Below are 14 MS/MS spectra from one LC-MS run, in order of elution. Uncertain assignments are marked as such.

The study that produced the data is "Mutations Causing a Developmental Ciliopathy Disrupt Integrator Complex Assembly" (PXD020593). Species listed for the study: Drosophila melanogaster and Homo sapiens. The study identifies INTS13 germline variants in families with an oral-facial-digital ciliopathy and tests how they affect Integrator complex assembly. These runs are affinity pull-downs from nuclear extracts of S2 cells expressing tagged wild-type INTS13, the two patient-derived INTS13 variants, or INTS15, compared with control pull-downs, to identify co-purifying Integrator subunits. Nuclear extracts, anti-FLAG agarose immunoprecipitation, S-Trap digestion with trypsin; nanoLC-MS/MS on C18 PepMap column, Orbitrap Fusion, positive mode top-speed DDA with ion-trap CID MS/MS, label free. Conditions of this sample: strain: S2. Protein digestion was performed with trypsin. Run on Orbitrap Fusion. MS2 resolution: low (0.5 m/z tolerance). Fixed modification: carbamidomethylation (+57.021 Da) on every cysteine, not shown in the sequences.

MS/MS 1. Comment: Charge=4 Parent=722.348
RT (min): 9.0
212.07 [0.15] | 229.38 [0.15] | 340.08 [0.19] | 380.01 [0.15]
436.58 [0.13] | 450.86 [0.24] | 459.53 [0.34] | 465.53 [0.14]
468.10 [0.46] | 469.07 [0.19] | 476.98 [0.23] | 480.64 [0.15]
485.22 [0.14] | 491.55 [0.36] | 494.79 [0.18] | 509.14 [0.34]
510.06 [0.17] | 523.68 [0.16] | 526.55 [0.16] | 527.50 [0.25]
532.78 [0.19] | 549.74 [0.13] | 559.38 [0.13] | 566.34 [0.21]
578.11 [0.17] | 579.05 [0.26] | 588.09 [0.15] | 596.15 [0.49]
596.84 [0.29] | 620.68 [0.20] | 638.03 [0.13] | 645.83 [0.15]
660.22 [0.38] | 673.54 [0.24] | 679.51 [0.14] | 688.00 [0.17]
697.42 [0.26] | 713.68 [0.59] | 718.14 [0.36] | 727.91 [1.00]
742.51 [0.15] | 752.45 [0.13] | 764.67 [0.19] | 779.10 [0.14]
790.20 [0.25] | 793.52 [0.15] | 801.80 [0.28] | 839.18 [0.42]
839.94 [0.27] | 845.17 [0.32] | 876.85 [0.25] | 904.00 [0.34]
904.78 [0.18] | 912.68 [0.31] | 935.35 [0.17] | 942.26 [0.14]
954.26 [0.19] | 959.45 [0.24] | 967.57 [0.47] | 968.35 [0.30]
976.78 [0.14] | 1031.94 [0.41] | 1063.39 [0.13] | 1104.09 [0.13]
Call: VGSHSQPNQQQQLPHQQSSSGHPHQK 90%
Modifications: none | Chemical formula: C119H184N44O41 | Matched intensity: 32% | Bond coverage: 9 of 25 | Taxon: Drosophila melanogaster | Neutral mass: 2885.363 Da
Fragment assignments: b5 (468.10), b5+i (469.07), y4 (509.14), b6-H2O (578.11), b6-NH3 (579.05), b6 (596.15), b12²⁺ (660.22), y12²⁺ (679.51), p-H2O⁴⁺ (718.14), y13²⁺ (727.91), y7 (790.20), b22³⁺ (793.52), y16²⁺ (912.68), b9 (935.35), y17²⁺ (976.78), b10 (1063.39)

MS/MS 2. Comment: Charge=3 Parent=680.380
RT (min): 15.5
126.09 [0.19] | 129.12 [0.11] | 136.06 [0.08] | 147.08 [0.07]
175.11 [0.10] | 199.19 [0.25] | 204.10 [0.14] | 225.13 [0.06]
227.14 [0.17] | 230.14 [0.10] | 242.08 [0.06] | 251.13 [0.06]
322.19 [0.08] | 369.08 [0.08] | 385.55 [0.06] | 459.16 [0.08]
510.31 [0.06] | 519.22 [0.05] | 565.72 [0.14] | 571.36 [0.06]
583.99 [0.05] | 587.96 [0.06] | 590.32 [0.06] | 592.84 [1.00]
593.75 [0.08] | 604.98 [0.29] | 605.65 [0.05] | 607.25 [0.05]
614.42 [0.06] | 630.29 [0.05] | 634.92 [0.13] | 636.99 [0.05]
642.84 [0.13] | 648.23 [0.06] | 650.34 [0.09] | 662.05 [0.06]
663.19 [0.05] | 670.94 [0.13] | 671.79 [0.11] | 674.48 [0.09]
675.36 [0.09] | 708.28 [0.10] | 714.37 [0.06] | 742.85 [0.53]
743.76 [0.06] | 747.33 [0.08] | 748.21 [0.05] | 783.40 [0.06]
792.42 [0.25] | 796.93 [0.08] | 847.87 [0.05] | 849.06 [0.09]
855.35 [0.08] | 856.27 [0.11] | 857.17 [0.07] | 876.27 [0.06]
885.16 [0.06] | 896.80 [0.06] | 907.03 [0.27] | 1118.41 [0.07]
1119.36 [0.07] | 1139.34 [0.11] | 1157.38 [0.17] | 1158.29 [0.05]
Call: ILTQVGKDPTTDRPTQLR 99%
Modifications: none | Chemical formula: C87H151N27O29 | Matched intensity: 43% | Bond coverage: 10 of 17 | Taxon: Drosophila melanogaster | Neutral mass: 2038.118 Da
Fragment assignments: y1 (175.11), a2 (199.19), b2 (227.14), y10²⁺ (592.84), y5 (614.42), y17³⁺ (642.84), y11²⁺ (650.34), p-H2O³⁺ (674.48), y12²⁺ (714.37), y13²⁺ (742.85), y14²⁺ (792.42), b8 (855.35), y15²⁺ (856.27), y16²⁺ (907.03)

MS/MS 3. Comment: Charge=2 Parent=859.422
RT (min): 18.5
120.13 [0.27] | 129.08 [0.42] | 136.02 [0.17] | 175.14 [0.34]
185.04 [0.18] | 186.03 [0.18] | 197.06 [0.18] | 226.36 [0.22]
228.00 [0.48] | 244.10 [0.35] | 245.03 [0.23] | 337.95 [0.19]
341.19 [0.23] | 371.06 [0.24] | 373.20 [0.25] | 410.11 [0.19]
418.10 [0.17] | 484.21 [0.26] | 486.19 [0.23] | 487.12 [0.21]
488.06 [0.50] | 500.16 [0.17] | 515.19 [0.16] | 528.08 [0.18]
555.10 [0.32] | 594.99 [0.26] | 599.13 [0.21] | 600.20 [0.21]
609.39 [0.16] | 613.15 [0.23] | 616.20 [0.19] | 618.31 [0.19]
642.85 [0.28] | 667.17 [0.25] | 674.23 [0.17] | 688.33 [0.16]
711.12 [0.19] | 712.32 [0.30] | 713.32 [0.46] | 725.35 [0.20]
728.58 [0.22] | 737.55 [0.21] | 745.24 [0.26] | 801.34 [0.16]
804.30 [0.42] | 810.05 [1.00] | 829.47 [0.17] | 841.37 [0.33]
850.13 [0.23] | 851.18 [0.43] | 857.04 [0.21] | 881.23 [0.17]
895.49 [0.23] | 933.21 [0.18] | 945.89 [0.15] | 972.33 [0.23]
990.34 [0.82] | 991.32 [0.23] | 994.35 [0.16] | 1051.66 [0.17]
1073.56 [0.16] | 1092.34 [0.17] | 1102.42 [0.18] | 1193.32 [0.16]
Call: LNLSSNVGEGEAEGSVR 99%
Modifications: none | Chemical formula: C69H116N22O29 | Matched intensity: 26% | Bond coverage: 9 of 16 | Taxon: Drosophila melanogaster | Neutral mass: 1716.829 Da
Fragment assignments: y1 (175.14), b2 (228.00), b3 (341.19), b4-H2O (410.11), y4 (418.10), b5 (515.19), y6-H2O (600.20), y6 (618.31), y8 (804.30), p-NH3²⁺ (851.18), y9 (933.21), y10-H2O (972.33), y10 (990.34), y10+i (991.32)

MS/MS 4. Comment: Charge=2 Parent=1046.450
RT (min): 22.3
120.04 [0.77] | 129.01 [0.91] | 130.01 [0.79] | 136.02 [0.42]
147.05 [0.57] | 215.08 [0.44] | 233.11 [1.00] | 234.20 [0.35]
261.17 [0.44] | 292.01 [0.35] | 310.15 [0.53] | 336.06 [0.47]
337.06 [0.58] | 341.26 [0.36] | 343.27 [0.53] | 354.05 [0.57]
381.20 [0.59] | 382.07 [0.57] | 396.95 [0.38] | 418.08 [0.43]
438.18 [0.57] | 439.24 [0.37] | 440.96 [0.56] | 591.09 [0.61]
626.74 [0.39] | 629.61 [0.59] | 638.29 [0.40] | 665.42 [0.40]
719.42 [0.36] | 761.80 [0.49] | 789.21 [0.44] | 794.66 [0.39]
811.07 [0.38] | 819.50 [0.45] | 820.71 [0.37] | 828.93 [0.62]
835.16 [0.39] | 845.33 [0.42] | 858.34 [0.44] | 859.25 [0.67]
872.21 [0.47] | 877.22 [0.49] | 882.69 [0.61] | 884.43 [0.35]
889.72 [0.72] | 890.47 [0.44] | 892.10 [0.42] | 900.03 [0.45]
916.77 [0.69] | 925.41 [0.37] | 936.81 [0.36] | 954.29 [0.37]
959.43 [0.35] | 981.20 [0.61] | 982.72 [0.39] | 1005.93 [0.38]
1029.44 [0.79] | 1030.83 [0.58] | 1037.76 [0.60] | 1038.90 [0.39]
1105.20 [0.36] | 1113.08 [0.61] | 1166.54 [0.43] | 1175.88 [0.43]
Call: FIDDDSFDAQHYEQAYK 90%
Modifications: none | Chemical formula: C94H126N22O33 | Matched intensity: 15% | Bond coverage: 6 of 16 | Taxon: Drosophila melanogaster | Neutral mass: 2090.885 Da
Fragment assignments: Y immonium (136.02), y1 (147.05), a2 (233.11), b2 (261.17), y2 (310.15), y3 (381.20), y10²⁺ (626.74), y5 (638.29), p-H2O²⁺ (1037.76)

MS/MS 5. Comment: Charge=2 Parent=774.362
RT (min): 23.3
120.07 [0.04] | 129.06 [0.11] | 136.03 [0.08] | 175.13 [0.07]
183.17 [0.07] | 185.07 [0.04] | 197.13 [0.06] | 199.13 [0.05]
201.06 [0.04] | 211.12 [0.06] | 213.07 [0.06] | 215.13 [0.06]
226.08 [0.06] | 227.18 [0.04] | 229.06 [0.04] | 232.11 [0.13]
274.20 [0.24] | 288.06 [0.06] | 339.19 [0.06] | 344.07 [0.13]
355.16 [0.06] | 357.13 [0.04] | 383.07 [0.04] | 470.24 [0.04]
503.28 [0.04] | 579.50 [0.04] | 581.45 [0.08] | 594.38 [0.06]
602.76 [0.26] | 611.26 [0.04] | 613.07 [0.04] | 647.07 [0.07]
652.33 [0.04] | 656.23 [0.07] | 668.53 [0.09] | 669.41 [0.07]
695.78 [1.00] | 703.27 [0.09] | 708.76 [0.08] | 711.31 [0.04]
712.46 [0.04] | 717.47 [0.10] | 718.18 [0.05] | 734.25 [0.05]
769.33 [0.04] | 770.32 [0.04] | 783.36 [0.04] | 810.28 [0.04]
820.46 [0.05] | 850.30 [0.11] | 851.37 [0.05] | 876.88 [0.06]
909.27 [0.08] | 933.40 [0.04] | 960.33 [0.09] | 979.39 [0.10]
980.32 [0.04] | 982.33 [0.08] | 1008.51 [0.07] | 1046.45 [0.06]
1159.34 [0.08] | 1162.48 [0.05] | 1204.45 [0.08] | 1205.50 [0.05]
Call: MPDPQEFTVNDVR 99%
Modifications: none | Chemical formula: C66H102N18O23S | Matched intensity: 30% | Bond coverage: 10 of 12 | Neutral mass: 1546.709 Da
Fragment assignments: F immonium (120.07), y1 (175.13), a2 (201.06), b2-H2O (211.12), b2 (229.06), y2 (274.20), b3 (344.07), y4 (503.28), y10²⁺ (602.76), y6 (703.27), y12²⁺ (708.76), y7 (850.30), y7+i (851.37), y8 (979.39), y8+i (980.32), b10 (1159.34), y10 (1204.45), y10+i (1205.50)

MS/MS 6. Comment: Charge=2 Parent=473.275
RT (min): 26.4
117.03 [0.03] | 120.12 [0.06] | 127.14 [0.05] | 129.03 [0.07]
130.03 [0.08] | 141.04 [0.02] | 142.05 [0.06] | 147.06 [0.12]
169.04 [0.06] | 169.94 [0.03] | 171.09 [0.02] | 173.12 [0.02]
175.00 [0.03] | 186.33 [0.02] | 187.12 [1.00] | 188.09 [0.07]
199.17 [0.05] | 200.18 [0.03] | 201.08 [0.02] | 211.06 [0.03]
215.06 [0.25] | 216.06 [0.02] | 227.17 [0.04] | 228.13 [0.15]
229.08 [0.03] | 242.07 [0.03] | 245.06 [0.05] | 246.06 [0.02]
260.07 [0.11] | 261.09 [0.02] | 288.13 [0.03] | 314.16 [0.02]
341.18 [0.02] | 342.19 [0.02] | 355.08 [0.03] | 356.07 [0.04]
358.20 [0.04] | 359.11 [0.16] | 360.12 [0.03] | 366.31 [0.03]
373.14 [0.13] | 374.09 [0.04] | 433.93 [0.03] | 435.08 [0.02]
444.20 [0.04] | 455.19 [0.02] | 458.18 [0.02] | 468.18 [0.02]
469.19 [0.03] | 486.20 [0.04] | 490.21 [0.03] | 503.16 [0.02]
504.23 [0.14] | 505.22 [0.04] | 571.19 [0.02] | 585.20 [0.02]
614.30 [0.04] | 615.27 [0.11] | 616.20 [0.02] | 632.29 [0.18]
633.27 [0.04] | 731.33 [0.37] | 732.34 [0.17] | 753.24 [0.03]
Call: DVVQMLIK 99%
Modifications: none | Chemical formula: C42H76N10O12S | Matched intensity: 64% | Bond coverage: 6 of 7 | Taxon: Drosophila melanogaster | Neutral mass: 944.535 Da
Fragment assignments: y1-H2O (129.03), y1-NH3 (130.03), y1 (147.06), a2 (187.12), b2 (215.06), y2-H2O (242.07), y2 (260.07), b3 (314.16), y3 (373.14), y3+i (374.09), y4 (504.23), y4+i (505.22), y5-H2O (614.30), y5-NH3 (615.27), y5-NH3+i (616.20), y5 (632.29), y5+i (633.27), y6 (731.33), y6+i (732.34)

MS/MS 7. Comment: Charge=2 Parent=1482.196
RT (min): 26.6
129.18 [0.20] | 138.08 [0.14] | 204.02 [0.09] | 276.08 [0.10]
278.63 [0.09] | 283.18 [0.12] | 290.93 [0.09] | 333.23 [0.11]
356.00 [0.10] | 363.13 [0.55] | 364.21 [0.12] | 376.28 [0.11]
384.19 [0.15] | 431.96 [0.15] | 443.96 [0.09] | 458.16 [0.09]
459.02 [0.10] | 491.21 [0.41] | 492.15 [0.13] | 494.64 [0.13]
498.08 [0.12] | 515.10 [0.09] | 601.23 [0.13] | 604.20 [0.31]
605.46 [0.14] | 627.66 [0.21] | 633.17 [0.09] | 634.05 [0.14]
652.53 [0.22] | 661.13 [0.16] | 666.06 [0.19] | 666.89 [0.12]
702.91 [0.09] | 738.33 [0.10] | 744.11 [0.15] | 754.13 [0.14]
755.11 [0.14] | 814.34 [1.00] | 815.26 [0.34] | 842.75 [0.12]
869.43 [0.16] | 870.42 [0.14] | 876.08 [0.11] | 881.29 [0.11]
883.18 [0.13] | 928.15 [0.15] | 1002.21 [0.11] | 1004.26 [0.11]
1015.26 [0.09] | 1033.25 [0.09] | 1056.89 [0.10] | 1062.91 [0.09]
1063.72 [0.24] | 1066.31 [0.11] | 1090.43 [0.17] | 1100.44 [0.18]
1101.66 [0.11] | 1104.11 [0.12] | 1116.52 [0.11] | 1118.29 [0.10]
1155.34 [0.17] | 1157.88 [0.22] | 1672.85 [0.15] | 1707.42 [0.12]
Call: SSNQDTSDQSLEGSGEGLATANPLLQSTR 90%
Modifications: none | Chemical formula: C118H195N37O52 | Matched intensity: 33% | Bond coverage: 7 of 28 | Taxon: Drosophila melanogaster | Neutral mass: 2962.377 Da
Fragment assignments: y2 (276.08), y3 (363.13), y3+i (364.21), y4 (491.21), y4+i (492.15), b5-NH3 (515.10), y5 (604.20), b6 (633.17), y7 (814.34), y7+i (815.26), b10-NH3 (1033.25), y10 (1100.44)

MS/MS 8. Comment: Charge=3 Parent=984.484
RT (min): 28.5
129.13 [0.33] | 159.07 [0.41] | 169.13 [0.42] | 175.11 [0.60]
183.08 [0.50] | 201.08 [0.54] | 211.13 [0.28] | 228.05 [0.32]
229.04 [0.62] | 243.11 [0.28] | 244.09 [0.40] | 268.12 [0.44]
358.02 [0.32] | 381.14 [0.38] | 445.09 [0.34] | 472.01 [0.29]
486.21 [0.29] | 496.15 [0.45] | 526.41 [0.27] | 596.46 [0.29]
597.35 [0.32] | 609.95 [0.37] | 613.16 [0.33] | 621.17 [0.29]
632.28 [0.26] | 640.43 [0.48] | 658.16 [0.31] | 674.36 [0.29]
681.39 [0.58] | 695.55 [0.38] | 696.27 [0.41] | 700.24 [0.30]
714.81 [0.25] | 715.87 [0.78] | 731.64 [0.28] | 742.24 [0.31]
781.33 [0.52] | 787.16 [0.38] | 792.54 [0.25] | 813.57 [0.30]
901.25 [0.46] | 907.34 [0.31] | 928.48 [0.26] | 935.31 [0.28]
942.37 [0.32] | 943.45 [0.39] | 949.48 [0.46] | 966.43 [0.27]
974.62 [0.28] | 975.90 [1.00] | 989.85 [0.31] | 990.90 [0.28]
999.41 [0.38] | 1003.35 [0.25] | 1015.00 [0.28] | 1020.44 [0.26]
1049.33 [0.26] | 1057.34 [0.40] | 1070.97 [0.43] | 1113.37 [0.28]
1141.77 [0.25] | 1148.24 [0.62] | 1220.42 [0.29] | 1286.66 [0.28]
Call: APVLTPSHYPQAQMPIYDTVEFYQR 99%
Modifications: none | Chemical formula: C136H199N33O39S | Matched intensity: 26% | Bond coverage: 14 of 24 | Taxon: Drosophila melanogaster | Neutral mass: 2950.430 Da
Fragment assignments: b2 (169.13), y1 (175.11), b3 (268.12), b4 (381.14), b11²⁺ (596.46), y4 (613.16), b12²⁺ (632.28), b13²⁺ (696.27), y11²⁺ (715.87), y5 (742.24), y12²⁺ (781.33), y23³⁺ (928.48), y7 (942.37), b9 (966.43), y8 (1057.34), y9 (1220.42)

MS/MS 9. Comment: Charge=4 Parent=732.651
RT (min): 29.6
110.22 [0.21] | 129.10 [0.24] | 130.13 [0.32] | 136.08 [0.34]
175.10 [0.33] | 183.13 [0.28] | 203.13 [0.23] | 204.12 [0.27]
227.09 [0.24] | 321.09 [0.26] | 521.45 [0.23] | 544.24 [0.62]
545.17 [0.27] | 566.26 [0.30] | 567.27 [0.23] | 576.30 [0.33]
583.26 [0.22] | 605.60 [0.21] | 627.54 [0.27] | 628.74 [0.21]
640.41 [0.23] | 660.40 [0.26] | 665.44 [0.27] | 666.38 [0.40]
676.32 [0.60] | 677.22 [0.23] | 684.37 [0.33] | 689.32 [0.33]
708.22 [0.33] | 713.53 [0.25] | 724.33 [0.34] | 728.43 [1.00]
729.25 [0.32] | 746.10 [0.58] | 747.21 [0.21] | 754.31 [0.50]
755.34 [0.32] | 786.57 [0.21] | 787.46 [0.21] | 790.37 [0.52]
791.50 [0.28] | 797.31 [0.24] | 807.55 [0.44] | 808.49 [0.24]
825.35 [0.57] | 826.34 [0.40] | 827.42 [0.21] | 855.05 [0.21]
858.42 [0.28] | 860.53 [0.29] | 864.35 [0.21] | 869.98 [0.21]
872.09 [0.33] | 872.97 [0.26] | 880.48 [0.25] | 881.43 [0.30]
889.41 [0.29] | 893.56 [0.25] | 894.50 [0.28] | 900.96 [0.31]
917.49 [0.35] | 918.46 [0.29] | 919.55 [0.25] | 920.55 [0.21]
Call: QVHTLDAVLLSHPDAYHLGALPYLVGK 90%
Modifications: none | Chemical formula: C136H211N35O37 | Matched intensity: 25% | Bond coverage: 9 of 26 | Taxon: Drosophila melanogaster | Neutral mass: 2926.575 Da
Fragment assignments: H immonium (110.22), y1-H2O (129.10), Y immonium (136.08), b3²⁺ (183.13), y2 (204.12), y6 (676.32), y6+i (677.22), p-H2O⁴⁺ (728.43), y15²⁺ (807.55), y8 (860.53), b8 (864.35), b16²⁺ (881.43), y25³⁺ (900.96), y9 (917.49)

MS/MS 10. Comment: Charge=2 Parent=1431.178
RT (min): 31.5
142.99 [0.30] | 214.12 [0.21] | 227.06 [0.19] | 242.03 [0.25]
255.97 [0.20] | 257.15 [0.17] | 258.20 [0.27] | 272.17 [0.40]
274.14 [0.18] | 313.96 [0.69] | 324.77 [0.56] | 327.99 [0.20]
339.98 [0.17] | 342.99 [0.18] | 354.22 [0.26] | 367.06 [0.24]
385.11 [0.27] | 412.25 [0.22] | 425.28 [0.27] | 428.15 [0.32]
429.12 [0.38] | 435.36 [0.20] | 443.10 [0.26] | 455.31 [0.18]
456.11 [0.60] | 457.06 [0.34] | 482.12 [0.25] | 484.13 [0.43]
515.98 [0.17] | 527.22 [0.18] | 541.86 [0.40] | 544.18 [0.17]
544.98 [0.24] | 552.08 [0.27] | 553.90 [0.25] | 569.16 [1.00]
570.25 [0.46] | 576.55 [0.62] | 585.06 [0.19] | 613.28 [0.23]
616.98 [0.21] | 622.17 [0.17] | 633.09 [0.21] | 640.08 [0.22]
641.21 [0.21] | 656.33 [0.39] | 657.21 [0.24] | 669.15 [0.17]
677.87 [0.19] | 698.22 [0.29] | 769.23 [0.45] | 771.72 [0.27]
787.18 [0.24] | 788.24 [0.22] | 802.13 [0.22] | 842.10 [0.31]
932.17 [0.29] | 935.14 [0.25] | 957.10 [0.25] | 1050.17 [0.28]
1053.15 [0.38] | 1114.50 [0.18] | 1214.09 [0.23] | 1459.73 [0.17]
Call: AAIEALAEPTDEQLAAM(ox)ADFGTDELPR 90%
Modifications: oxidation on M17 | Chemical formula: C122H193N31O46S | Matched intensity: 25% | Bond coverage: 7 of 26 | Taxon: Drosophila melanogaster | Neutral mass: 2860.341 Da
Fragment assignments: b2 (142.99), b3 (255.97), y2 (272.17), b4-H2O (367.06), b4 or y3 (385.11), a5 (428.15), b5 (456.11), b6 (569.16), b6+i (570.25), b7-H2O (622.17), b8 (769.23), y7 (787.18)

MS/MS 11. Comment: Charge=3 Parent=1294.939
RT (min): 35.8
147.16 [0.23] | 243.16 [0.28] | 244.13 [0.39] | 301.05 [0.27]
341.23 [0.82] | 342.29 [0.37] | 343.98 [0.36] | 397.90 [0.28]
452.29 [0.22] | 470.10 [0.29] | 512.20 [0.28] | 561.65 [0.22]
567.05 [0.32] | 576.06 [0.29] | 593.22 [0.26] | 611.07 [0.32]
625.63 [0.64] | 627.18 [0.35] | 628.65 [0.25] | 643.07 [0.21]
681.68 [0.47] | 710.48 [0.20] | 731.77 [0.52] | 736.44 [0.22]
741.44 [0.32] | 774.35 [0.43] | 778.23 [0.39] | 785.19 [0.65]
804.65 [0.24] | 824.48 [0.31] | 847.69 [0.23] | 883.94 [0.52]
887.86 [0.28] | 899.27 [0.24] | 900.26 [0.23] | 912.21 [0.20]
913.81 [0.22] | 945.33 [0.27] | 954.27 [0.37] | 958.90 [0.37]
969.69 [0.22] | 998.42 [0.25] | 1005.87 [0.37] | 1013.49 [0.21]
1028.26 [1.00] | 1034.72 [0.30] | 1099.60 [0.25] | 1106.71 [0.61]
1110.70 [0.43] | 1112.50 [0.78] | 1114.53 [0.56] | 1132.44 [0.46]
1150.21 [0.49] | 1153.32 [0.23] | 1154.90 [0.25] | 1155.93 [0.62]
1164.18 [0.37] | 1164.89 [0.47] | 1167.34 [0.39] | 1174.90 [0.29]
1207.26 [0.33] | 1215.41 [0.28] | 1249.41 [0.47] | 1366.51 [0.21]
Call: LRIEDADVTHVLVEGFMEWSPEGDGSEVPSMEPPK 99%
Modifications: none | Chemical formula: C170H260N42O58S2 | Matched intensity: 31% | Bond coverage: 15 of 34 | Taxon: Drosophila melanogaster | Neutral mass: 3881.795 Da
Fragment assignments: y1 (147.16), y2 (244.13), y5²⁺ (301.05), y3 (341.23), y4 (470.10), b4 (512.20), b10²⁺ (576.06), b5 (627.18), b12²⁺ (681.68), y15²⁺ (778.23), y7 (785.19), b15²⁺ (824.48), b8 (912.21), b9 or y9 (1013.49), b18²⁺ (1028.26), b20²⁺ (1164.89), b11 (1249.41)

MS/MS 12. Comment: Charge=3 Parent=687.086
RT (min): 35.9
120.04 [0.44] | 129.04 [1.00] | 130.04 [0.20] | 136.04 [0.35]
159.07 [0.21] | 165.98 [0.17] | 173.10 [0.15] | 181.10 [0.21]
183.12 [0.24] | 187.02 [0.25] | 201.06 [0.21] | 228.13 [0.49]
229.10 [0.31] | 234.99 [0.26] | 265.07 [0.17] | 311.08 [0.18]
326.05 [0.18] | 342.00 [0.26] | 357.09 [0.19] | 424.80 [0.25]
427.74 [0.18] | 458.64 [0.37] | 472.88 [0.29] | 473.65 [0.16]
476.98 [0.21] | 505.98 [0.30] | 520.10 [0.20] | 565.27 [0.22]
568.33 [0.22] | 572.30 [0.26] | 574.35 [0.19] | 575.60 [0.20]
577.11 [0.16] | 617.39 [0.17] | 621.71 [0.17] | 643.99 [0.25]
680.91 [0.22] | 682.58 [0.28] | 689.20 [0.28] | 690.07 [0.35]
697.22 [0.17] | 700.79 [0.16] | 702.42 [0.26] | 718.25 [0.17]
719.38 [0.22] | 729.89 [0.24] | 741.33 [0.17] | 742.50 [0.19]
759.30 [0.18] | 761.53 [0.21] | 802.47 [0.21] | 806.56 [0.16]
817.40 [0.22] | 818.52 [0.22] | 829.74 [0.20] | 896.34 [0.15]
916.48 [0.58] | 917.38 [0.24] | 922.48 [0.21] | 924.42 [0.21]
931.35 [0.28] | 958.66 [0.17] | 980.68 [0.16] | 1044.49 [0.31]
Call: VKVELLPHVINVVSMLLR 99%
Modifications: none | Chemical formula: C95H167N25O23S | Matched intensity: 27% | Bond coverage: 10 of 17 | Taxon: Drosophila melanogaster | Neutral mass: 2058.236 Da
Fragment assignments: b2 (228.13), y11³⁺ (427.74), b8²⁺ (458.64), b10²⁺ (565.27), y10²⁺ (572.30), b11²⁺ (621.71), b6 (682.58), y12²⁺ (689.20), y6 (718.25), y14²⁺ (802.47), y7 (817.40), b8 or y16²⁺ (916.48), y8 (931.35), y17²⁺ (980.68), y9 (1044.49)

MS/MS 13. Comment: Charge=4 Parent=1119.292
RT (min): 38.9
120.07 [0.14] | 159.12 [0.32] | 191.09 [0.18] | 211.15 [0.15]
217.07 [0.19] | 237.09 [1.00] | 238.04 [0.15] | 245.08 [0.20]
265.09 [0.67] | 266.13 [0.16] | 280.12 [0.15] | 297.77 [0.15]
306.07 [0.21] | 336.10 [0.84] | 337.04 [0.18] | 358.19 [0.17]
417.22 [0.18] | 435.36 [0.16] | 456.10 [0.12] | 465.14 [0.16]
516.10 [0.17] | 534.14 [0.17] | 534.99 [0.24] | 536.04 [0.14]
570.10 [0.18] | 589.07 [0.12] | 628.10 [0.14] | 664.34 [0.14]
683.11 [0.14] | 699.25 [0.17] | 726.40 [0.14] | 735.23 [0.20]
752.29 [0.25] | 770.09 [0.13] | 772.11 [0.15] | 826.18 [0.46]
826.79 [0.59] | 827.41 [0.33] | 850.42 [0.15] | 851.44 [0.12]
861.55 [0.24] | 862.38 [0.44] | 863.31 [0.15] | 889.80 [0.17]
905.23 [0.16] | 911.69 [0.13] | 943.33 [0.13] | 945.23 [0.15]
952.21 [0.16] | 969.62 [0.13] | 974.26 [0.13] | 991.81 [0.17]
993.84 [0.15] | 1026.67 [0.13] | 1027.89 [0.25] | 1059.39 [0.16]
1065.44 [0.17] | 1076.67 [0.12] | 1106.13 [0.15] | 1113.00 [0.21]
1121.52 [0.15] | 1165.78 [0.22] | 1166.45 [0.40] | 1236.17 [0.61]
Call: TYAFSEAPLSTIDVPFRNPSDADAWAPFLETLTDAEMEKK 90%
Modifications: none | Chemical formula: C202H301N47O66S | Matched intensity: 41% | Bond coverage: 12 of 39 | Taxon: Drosophila melanogaster | Neutral mass: 4473.139 Da
Fragment assignments: F immonium (120.07), W immonium (159.12), a2 (237.09), b2 (265.09), b3 (336.10), b4-H2O (465.14), b5 (570.10), y5 (664.34), b6 (699.25), y6 (735.23), b7-H2O (752.29), b7 (770.09), y14²⁺ (826.79), y7 (850.42), y15²⁺ (862.38), y26³⁺ (993.84), y28³⁺ (1065.44), y31³⁺ or y10 (1165.78)

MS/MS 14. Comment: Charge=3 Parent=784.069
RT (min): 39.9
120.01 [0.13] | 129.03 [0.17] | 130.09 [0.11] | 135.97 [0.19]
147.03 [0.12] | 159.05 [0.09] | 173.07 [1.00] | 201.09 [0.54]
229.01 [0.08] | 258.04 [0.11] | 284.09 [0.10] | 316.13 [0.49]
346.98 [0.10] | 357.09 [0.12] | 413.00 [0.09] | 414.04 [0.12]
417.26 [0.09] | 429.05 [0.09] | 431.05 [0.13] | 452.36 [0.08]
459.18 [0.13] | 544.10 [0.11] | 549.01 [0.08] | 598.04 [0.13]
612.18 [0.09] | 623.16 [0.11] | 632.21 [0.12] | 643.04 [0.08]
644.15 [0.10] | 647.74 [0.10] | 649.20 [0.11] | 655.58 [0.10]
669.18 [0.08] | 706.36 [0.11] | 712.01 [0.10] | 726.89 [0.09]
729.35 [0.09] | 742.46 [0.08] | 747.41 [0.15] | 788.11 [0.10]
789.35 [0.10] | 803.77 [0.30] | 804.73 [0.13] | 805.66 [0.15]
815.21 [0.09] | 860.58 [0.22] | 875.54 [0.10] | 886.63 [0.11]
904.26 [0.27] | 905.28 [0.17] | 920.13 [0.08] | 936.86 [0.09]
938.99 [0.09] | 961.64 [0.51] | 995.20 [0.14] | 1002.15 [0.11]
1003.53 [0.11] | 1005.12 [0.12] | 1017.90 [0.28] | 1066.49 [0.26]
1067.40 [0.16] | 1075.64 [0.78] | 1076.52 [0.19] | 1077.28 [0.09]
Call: ELTDSPLFEYDNVRKPTPTK 45%
Neutral mass: 2349.185 Da
Fragment assignments: F immonium (120.01), y1-H2O (129.03), Y immonium (135.97), y1 (147.03), y3²⁺ (173.07), a3 (316.13), b4 (459.18), b17²⁺ (1003.53)